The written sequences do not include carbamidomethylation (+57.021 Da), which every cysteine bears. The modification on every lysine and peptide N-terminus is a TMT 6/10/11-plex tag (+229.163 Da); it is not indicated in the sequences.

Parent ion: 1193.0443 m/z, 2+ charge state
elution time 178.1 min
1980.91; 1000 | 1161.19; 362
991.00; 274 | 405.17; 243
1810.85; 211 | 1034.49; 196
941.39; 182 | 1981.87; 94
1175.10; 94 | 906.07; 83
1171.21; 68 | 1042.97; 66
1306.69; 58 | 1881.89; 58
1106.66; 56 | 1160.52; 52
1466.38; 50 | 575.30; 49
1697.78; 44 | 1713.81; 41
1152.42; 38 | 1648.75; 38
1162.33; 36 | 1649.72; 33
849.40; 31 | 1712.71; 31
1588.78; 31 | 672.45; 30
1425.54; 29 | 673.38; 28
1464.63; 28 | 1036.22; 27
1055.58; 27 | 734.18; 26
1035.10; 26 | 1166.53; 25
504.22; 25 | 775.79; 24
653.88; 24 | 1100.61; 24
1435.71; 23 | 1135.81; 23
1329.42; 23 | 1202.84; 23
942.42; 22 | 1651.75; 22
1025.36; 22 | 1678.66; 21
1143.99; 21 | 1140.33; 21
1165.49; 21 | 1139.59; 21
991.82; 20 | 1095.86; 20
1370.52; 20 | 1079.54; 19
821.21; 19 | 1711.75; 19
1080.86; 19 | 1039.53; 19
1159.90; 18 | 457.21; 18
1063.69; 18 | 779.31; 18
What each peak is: 405.17 = y4 | 504.22 = y5 | 575.30 = y6 | 1079.54 = y10 | 1106.66 = b8 | 1306.69 = b10 | 1435.71 = b11 | 1697.78 = b13 | 1810.85 = b14 | 1881.89 = b15 | 1980.91 = b16 | 1160.52 = b9-NH3 | 1981.87 = b16 iso1
First choice: AGVSCCELAEEDFLAVSPSD, 0.90
Monoisotopic mass: 2384.0715 Da | Mass error: +1.1 ppm | Matched intensity: 44% | From protein: 28S rRNA (cytosine-C(5))-methyltransferase (NSUN5, Q96P11) | Position in protein: 274-293 | Organism: Homo sapiens | Measured neutral mass: 2384.074 Da | Specificity: one end was not made by the enzyme | Residues the ladder does not order: A1-L8, A9-E10, D12-F13, S17-D20

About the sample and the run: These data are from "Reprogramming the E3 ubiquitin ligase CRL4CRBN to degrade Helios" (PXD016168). The sample was obtained from Homo sapiens. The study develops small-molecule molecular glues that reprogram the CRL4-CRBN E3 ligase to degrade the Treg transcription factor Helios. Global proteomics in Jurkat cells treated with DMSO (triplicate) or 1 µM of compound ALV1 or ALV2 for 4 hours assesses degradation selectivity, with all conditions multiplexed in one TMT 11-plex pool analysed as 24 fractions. Sample details: run type: fraction series; strain: Jurkat; material: cells; health: T-cell acute lymphoblastic leukemia cell line; time: 4 hours; tmt channels: vehicle (DMSO) x3, ALV1 1 µM, ALV2 1 µM; fraction: 10. Digestion of the proteins employed trypsin. Instrument: Orbitrap Fusion Lumos (fragmentation by CID). Fragments were measured at unit resolution, so match them within 0.5 m/z.